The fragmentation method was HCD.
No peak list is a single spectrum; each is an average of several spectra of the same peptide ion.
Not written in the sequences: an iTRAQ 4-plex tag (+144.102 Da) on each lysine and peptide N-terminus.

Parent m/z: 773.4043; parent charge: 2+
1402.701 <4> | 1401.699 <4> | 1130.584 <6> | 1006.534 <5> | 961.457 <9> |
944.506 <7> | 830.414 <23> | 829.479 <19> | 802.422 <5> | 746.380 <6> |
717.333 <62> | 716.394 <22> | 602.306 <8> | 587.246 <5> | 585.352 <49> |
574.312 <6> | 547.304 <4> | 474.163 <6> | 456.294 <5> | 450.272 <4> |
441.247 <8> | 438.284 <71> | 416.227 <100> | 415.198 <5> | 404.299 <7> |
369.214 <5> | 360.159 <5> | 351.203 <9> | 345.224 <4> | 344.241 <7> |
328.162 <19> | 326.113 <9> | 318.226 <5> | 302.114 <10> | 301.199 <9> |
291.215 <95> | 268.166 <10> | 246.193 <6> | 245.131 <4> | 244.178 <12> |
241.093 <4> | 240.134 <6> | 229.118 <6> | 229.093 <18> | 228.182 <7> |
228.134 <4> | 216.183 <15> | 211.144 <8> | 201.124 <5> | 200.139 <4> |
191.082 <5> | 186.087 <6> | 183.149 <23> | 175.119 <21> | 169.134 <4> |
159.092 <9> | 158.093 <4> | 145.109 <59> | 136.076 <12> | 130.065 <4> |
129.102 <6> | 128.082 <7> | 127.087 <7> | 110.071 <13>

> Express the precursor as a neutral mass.
That works out to 1544.794 Da: (m/z − 1.00728) × 2.

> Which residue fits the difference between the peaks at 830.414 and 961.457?
A difference of 131.043 is observed; it matches methionine (M), residue mass 131.040.

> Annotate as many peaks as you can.
y1	291.215
y2	438.284
y3	585.352
y4	716.394
y5	829.479
y6	944.506
y7	1130.584
b1	244.178
b2	301.199
b3	416.227
b4	602.306
b5	717.333
b6	830.414
b7	961.457
a1	216.183
a4	574.312
a6	802.422
int DL-CO	201.124
int DL	229.118
int LM	245.131
int DW	302.114
int DLM	360.159
int WDL	415.198
int GDWD	474.163
W immonium	159.092
cleaved tag	145.109

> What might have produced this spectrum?
- VGDWDLMFFK: very high, 99%